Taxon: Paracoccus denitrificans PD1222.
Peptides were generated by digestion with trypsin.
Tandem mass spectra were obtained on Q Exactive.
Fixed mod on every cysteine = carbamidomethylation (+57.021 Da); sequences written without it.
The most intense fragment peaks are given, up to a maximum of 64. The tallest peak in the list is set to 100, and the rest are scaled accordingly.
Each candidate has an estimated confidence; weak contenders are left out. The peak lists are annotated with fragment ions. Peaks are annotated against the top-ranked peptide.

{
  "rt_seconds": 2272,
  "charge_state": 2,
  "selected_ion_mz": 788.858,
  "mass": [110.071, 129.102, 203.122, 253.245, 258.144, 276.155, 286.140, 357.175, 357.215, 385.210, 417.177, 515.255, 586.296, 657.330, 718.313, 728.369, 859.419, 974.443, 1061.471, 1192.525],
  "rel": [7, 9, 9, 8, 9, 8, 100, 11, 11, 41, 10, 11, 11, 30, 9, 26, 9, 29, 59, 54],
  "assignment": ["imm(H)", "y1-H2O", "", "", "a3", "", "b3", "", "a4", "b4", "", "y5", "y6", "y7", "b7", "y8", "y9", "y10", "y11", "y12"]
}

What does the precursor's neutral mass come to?
Multiplying (m/z − 1.00728) by 2 gives a neutral mass of 1575.701 Da.

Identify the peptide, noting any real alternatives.
  ADVVMSDMAAASSGHK (confidence 99%)

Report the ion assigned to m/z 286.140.
m/z 286.140 is identified as b3, representing the first 3 residues (ADV), charge 1+.

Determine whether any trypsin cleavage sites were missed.
It has none.

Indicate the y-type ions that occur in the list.
y5, y6, y7, y8, y9, y10, y11 and y12.

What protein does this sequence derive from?
Ribosomal RNA large subunit methyltransferase E (rlmE, A1B962), residues 150 to 165.